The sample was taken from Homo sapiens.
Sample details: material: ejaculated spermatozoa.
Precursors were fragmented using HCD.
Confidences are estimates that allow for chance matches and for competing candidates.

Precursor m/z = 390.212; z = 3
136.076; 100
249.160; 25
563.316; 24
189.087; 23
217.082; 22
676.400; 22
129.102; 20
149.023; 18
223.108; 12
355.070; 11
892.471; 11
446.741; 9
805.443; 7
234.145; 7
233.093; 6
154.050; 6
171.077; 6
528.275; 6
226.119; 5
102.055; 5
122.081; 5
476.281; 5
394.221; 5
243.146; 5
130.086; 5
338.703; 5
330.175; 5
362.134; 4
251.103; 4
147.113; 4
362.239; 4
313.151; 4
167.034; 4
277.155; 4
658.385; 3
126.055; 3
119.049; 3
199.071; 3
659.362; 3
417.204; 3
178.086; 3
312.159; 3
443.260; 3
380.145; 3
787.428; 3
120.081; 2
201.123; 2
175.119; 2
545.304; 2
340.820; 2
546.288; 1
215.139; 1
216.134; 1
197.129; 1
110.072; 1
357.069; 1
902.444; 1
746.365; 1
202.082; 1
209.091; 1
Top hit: LYSELSNKSK
Match confidence: 99%
PTMs: none; Chemical formula: C51H85N13O18; Calculated monoisotopic mass: 1167.6136 Da; Bond coverage: 9 of 9; Protein: A-kinase anchor protein 4 (AKAP4, Q5JQC9); Precursor neutral mass: 1167.614 Da
Fragment matches: immonium E = 102.055 | y1-H2O = 129.102 | y1-NH3 = 130.086 | immonium Y = 136.076 | y1 = 147.113 | internal-SE-CO = 189.087 | internal-SE-H2O = 199.071 | internal-LS = 201.123 | internal-SN = 202.082 | y2-H2O = 216.134 | internal-SE = 217.082 | internal-YS-CO = 223.108 | internal-YS-H2O = 233.093 | y2 = 234.145 | internal-NK = 243.146 | a2 = 249.160 | internal-YS = 251.103 | b2 = 277.155 | internal-SNK = 330.175 | y6^2 = 338.703 | internal-YSE-H2O = 362.134 | y3 = 362.239 | internal-YSE = 380.145 | y7-H2O^2 = 394.221 | internal-LSNK = 443.260 | y8^2 = 446.741 | y4 = 476.281 | y9^2 = 528.275 | y5-H2O = 545.304 | y5-NH3 = 546.288 | y5 = 563.316 | y6-H2O = 658.385 | y6 = 676.400 | y7-H2O = 787.428 | y7 = 805.443 | y8 = 892.471